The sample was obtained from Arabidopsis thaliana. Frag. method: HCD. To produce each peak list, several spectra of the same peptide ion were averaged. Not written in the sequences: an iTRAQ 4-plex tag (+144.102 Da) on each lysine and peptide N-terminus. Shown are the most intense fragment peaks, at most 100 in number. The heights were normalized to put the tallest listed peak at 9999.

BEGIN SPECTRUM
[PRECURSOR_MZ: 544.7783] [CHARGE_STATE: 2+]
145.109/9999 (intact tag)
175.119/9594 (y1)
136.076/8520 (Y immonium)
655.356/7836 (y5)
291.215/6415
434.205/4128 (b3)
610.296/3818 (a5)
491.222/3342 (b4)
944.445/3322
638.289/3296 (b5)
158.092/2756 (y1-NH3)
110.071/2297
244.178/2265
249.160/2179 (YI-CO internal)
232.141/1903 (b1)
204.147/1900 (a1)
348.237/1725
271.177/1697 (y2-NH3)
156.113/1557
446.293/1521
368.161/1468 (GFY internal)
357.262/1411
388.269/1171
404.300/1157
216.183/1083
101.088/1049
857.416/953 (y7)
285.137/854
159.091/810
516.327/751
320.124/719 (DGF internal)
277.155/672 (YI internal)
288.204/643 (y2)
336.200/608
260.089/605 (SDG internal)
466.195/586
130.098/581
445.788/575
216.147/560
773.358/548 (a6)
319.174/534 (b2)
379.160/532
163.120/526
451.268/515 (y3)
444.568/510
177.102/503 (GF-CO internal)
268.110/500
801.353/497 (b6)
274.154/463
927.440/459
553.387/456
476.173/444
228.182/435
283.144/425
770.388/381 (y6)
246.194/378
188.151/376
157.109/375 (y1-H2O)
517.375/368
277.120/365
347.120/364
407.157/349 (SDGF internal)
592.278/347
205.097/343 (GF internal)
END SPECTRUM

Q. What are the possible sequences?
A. SSDGFYIR
Assignment confidence: near certain, 99%

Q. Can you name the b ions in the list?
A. b1, b2, b3, b4, b5 and b6.

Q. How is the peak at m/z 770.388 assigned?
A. m/z 770.388 is y6: the last 6 residues (DGFYIR), charge 1+.

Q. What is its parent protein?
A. Glucose-1-phosphate adenylyltransferase large subunit 1, chloroplastic (ADG2, P55229), residues 497 to 504.

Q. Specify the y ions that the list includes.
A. y1, y2, y3, y5, y6 and y7.